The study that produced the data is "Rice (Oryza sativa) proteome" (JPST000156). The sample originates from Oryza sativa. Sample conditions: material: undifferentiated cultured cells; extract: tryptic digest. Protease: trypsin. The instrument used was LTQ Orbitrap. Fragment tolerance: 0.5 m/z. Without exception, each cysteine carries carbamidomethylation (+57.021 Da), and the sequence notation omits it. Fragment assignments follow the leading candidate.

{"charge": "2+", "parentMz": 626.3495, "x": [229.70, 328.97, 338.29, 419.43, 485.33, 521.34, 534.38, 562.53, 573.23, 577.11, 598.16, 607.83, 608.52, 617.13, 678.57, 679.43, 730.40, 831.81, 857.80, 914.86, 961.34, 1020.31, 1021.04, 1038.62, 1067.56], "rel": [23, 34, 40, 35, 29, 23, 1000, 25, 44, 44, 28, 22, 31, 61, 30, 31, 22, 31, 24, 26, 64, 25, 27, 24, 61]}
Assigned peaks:
* 338.29 = y2
* 485.33 = y3
* 1067.56 = y8
* 534.38 = y8++
Best match: AIPIMQLFYR 98%
Modifications: none; Calculated mass: 1250.6846 Da; Bond coverage: 3 of 9; Neutral mass: 1250.684 Da